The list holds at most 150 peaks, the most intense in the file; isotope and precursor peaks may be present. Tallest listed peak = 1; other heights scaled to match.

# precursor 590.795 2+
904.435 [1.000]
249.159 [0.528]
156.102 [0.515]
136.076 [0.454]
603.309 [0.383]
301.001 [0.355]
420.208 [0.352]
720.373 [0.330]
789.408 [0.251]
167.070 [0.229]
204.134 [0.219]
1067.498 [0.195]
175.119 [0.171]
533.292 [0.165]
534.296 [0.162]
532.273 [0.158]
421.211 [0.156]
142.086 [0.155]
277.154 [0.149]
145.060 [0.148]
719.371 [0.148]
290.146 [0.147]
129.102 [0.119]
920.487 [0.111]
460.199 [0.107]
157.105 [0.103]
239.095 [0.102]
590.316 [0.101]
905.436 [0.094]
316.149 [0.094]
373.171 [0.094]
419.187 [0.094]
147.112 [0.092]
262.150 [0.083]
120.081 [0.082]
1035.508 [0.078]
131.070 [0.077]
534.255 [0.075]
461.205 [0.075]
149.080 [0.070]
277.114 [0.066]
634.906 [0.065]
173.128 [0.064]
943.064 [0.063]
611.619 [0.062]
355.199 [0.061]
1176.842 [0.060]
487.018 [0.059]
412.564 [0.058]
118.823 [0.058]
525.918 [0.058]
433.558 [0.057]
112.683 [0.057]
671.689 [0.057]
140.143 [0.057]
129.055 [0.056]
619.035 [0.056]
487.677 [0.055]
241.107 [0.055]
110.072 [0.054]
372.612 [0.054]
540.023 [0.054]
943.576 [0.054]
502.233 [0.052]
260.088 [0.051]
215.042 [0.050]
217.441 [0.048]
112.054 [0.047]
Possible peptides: {"LYDK[+58.0055]ALEDR": "75%"}
Identified fragments: 136.076 immonium Y | 175.119 y(1) | 249.159 a(2) | 277.154 b(2) | 290.146 y(2) | 373.171 DK[+58.0055]A internal | 419.187 y(3) | 532.273 y(4) | 534.255 y(8)++ | 603.309 y(5) | 789.408 y(6) | 904.435 y(7) | 905.436 y(7) M+1 | 1067.498 y(8)

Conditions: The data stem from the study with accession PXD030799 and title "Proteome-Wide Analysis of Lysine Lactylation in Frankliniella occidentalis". Material from Frankliniella sp. BIOUG14947-G11 was analysed. Experimental condition: material: whole insect; extract: anti-lactyllysine immunoaffinity enrichment. The protease here was trypsin. Setup: Q Exactive HF, HCD.